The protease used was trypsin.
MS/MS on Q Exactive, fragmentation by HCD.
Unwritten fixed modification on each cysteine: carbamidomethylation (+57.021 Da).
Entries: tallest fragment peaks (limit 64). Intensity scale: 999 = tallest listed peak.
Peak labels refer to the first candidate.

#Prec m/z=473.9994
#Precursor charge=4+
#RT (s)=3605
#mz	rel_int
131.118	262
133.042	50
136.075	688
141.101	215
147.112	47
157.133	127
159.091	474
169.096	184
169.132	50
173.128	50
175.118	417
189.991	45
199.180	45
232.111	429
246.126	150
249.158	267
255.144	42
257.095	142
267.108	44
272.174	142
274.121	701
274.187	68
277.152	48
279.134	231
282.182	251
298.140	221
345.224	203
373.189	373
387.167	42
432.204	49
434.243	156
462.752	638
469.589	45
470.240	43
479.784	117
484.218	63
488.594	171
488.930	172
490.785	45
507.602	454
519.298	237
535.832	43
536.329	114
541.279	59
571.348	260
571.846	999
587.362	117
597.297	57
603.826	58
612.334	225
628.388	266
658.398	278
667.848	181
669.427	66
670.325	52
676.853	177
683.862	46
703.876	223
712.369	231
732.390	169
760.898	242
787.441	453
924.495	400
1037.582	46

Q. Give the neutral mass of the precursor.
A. 1891.968 Da, found by subtracting 1.00728 from the m/z and multiplying the difference by 4.

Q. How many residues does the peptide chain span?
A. Residues: 15.

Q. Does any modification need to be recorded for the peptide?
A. Affirmative: a diglycine remnant of ubiquitin on K12.

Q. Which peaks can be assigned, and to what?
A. 175.12 is y1 +R; 274.19 is y2 +V; 345.22 is y3 +A; 587.36 is y4 +K[+114.0429]; 658.40 is y5 +A; 787.44 is y6 +E; 924.50 is y7 +H; 462.75 is y7(2+); 1037.58 is y8 +I; 519.30 is y8(2+); 612.33 is y9(2+) +W; 676.85 is y10(2+) +E; 712.37 is y11(2+) +A; 760.90 is y12(2+) +P; 507.60 is y12(3+); 274.12 is b2 +LC; 373.19 is b3 +V; 470.24 is b4 +P; 541.28 is b5 +A; 670.33 is b6 +E; 603.83 is y9-NH3(2+); 667.85 is y10-H2O(2+); 246.13 is a2; 141.10 is internal PA-CO; 169.10 is internal PA; 267.11 is internal HE; 298.14 is internal PAE; 387.17 is internal AEW; 484.22 is internal PAEW; 133.04 is immonium C(cam); 159.09 is immonium W

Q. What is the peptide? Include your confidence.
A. LCVPAEWIHEAK[+114.0429]AVR
Reliability: 99%